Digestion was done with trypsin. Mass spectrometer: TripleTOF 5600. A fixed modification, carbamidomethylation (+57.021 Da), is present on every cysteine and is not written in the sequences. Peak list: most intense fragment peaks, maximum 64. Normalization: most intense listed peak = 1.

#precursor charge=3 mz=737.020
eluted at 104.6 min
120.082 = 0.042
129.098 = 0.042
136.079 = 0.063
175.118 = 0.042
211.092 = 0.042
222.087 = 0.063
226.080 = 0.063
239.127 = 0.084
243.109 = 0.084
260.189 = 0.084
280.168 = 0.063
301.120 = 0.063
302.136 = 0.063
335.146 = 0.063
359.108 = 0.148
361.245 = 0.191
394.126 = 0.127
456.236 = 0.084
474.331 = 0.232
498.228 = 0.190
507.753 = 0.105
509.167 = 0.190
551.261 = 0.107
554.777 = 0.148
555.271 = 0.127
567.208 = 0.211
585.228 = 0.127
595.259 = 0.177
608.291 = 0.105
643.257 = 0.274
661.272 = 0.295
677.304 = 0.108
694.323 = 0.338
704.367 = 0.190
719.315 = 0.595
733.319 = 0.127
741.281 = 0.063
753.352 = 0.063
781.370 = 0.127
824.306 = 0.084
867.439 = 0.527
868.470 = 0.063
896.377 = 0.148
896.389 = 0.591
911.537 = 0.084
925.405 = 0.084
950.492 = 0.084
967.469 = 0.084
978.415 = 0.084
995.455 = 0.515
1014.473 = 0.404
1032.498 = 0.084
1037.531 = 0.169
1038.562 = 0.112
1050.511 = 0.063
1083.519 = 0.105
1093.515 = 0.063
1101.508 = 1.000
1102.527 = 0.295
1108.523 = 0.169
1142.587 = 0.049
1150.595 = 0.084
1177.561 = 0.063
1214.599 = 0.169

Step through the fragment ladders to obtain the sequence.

The precursor has m/z 737.020 and charge 3+, which gives a neutral mass of 2208.038 Da.

From a start of water plus a proton (19.018), the y ions read from the C-terminal end:
y2 260.189: +241.171 = a gap, perhaps K + L/I
y3 361.245: +101.056 = T
y4 474.331: +113.086 = L/I
y6 704.367: +230.036 = perhaps D + D
y7 867.439: +163.072 = Y
y8 1014.473: +147.034 = M(+15.99)
y9 1101.508: +87.035 = S
y10 1214.599: +113.091 = L/I
Step from the last y ion to MH+: 994.45 = a stretch of undetermined residues

Here is the b series, read from the N-terminus and starting from a proton (1.007):
b 595.259: +594.252 = a stretch of undetermined residues
b 694.323: +99.064 = V
b 781.370: +87.047 = S
b 896.389: +115.019 = D
b 995.455: +99.066 = V
b 1108.523: +113.068 = L/I

Together the steps give [gap 594.252]VSDVLSM[Oxidation]Y[gap 230.036]LT[gap 241.171], with each open stretch written as its mass. Leu and Ile weigh the same, so both are written L.

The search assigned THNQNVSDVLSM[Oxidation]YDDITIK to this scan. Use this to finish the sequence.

594.252 Da is THNQN, whose residues add up to 594.251.
230.036 Da is DD, whose residues add up to 230.054.
241.171 Da is IK, whose residues add up to 241.179.
Whole peptide: calculated 2208.037 Da, measured 2208.038.

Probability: 99%
Assignments: 136.079 [imm Y], 243.109 [internal NQ], 260.189 [y2], 302.136 [internal VSD], 335.146 [b3-H2O], 361.245 [y3], 394.126 [internal YDD], 474.331 [y4], 498.228 [b9++], 507.753 [y8++], 551.261 [y9++], 554.777 [b10++], 555.271 [b10++ iso1], 595.259 [b5], 677.304 [b6-NH3], 694.323 [b6], 704.367 [y6], 753.352 [b13++], 781.370 [b7], 867.439 [y7], 896.389 [b8], 950.492 [y8-CH4SO], 967.469 [a9], 978.415 [b9-NH3], 995.455 [b9], 1014.473 [y8], 1083.519 [y9-H2O], 1101.508 [y9], 1102.527 [y9 iso1], 1108.523 [b10], 1150.595 [y10-CH4SO], 1177.561 [b11-H2O], 1214.599 [y10]